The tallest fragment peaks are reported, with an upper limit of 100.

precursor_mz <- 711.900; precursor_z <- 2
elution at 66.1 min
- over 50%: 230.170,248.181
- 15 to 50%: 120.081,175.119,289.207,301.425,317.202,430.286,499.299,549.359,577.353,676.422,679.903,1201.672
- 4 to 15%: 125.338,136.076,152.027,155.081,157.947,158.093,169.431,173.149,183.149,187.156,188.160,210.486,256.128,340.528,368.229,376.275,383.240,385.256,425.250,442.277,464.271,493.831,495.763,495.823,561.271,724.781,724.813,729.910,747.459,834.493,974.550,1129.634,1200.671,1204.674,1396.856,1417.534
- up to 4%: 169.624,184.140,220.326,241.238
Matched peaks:
175.119: y(1)
385.256: y(3)
442.277: y(4)
317.202: b(1)
430.286: b(2)
577.353: b(3)
676.422: b(4)
747.459: b(5)
834.493: b(6)
158.093: y(1)-NH3
368.229: y(3)-NH3
425.250: y(4)-NH3
974.550: b(8)-CH4SO
289.207: a(1)
549.359: a(3)
679.903: precursor-CH4SO(2+)
120.081: imm. F
230.170: tag ion
ID: (+229.16)-SLFVASM(+15.99)GPLR
P(correct): 99%
Molecular formula: C61[13C]4H108N15[15N]O17S | Calculated monoisotopic mass: 1421.7904 Da | Explained intensity: 55% | Backbone bonds with an ion: 9 of 10 | Taxon: Mus musculus

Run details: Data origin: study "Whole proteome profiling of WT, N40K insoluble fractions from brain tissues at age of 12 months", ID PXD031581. The sample originates from Mus musculus. Conditions of this sample: run type: fraction series; material: hippocampus; time: 12 months of age; extract: RIPA-insoluble fraction (8 M urea, 2% SDS); tmt mix: wild type and N40K transgenic; fraction: 29. Proteolysis was carried out with trypsin. The measurements used Q Exactive HF as the mass spectrometer and HCD for fragmentation.